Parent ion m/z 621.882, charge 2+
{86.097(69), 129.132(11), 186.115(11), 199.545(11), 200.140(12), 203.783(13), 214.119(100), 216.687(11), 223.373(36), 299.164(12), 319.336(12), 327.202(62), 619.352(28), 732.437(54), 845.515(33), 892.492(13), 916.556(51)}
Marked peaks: 619.35 = y5, 732.44 = y6, 845.52 = y7, 916.56 = y8, 214.12 = b2, 327.20 = b3, 86.10 = L/I immonium
Ranked matches:
1. VNLAIIFPSLR | high
Chemical formula: C59H99N15O14
Calculated mass: 1241.7496 Da
Cleavages seen: 5 of 10
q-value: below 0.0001
Order not shown by the fragments: V1-N2, F7-R11

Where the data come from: This sample is of Nitrososphaera viennensis EN76 origin. Sample conditions: strain: EN76; material: cells; treatment: copper limitation (TETA chelator); time: 13 days; extract: TRIzol protein extract. The digesting enzyme was trypsin. Which instrument? Q Exactive Plus. Where isotope peaks gave a fragment's charge, it was converted to its singly charged m/z.